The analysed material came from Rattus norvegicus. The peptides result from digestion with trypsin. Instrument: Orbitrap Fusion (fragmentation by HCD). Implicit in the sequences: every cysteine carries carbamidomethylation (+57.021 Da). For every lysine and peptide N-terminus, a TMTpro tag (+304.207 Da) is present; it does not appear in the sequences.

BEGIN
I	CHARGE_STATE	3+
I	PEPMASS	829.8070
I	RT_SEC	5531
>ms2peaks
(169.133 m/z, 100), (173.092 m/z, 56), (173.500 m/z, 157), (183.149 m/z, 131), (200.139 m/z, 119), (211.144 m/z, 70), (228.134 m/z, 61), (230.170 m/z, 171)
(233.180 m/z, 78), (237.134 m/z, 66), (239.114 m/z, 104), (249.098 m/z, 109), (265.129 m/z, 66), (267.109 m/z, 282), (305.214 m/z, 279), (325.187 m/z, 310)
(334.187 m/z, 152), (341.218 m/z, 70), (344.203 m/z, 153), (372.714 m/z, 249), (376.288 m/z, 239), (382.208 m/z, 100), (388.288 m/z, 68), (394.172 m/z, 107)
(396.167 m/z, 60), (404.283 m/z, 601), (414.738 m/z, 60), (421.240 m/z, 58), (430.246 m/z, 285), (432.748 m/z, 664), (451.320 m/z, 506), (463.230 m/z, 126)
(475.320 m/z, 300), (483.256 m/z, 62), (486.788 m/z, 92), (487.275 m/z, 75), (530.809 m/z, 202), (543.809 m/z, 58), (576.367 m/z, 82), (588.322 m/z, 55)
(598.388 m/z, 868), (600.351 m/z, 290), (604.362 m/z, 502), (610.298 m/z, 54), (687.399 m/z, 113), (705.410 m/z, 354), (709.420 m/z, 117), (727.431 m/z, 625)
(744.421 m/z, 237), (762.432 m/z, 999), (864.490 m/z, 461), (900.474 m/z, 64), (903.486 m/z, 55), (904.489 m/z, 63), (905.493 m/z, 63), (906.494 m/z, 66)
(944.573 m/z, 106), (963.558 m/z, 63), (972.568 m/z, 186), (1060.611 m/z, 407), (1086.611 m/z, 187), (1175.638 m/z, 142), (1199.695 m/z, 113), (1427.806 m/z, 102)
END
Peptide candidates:
#1 VAETGPLNLIDPVHEFK (very high)
Modifications: only the fixed ones
Elemental formula: C102[13C]14H185N23[15N]4O32
Calculated monoisotopic mass: 2486.4030 Da
Precursor error: -1.5 ppm
Intensity explained: 80%
Backbone bonds with an ion: 15 of 16
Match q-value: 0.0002
Organism: Rattus norvegicus
Fragment assignments: internal PL-CO 183.149, internal LN-CO 200.139, internal PL 211.144, internal LN 228.134, internal VH 237.134, internal HE-CO 239.114, internal HE-H2O 249.098, internal HE 267.109, tag ion 305.214, internal PLN 325.187, internal PVH 334.187, internal LNL 341.218, a1 376.288, internal GPLN 382.208, b1 404.283, y4²⁺ 432.748, y1 451.320, internal PVHE 463.230, b2 475.320, y6²⁺ 530.809, a3 576.367, y7²⁺ 588.322, y2 598.388, b3 604.362, internal PVHEF 610.298, b4-H2O 687.399, b4 705.410, y3-H2O 709.420, y3 727.431, b5-H2O 744.421, b5 762.432, y4 864.490, a7 944.573, y5 963.558, b7 972.568, y6 1060.611, b8 1086.611, y7 1175.638, b9 1199.695, b11 1427.806